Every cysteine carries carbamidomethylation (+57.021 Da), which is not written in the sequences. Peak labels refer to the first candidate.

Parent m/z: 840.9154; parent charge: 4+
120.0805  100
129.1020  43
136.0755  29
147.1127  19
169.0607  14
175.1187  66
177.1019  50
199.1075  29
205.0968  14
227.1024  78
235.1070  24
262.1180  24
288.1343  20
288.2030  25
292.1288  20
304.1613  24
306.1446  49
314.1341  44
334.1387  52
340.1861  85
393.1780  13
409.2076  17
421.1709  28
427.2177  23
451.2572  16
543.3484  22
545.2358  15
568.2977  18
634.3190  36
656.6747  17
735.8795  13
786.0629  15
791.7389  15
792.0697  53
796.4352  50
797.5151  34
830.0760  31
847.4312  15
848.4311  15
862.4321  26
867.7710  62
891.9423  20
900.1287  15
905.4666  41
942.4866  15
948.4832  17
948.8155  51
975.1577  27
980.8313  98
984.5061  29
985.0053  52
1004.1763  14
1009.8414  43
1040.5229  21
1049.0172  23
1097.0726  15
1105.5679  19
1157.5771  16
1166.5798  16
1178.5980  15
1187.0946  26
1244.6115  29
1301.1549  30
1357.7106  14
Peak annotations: 175.1187: y1+ | 304.1613: y2+ | 451.2572: y6++ | 891.9423: y13++ | 984.5061: y15++ | 656.6747: y15+++ | 1049.0172: y16++ | 1105.5679: y17++ | 1187.0946: y18++ | 791.7389: y18+++ | 1244.6115: y19++ | 830.0760: y19+++ | 1301.1549: y20++ | 867.7710: y20+++ | 905.4666: y21+++ | 948.4832: y22+++ | 980.8313: y23+++ | 1009.8414: y24+++ | 334.1387: b3+ | 421.1709: b4+ | 169.0607: b2-H2O+ | 306.1446: a3+ | 393.1780: a4+ | 177.1019: internal-GF-CO | 199.1075: internal-PE-CO | 205.0968: internal-GF | 227.1024: internal-PE | 235.1070: internal-FS | 292.1288: internal-GFS | 314.1341: internal-SPE | 340.1861: internal-PEL | 427.2177: internal-SPEL | 568.2977: internal-PELID | 120.0805: F immonium | 136.0755: Y immonium | 948.8155: y22+++ isotope | 985.0053: y15++ isotope
Sequence: [+42.0106]-SGFSPELIDYLEGKISFEEFERRREER
Confidence: 98%
Next best: none in contention
Chemical formula: C149H226N40O49
Precursor error: -2.9 ppm
Explained intensity: 69%
Cleavages seen: 14 of 26
Source protein: General transcription factor 3C polypeptide 3 (GTF3C3, Q9Y5Q9)
Location: 2-28
Organism: Homo sapiens
Measured neutral mass: 3359.632 Da

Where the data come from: The sample was prepared from Homo sapiens. Recorded for this sample: clinical group: histologically normal; time: fetal; material: ovary; extract: basic reversed-phase peptide fractionation; method: basic reversed-phase fractionation, LTQ Orbitrap Elite; fraction: 18. Protease used: trypsin. Tandem mass spectra were obtained by HCD.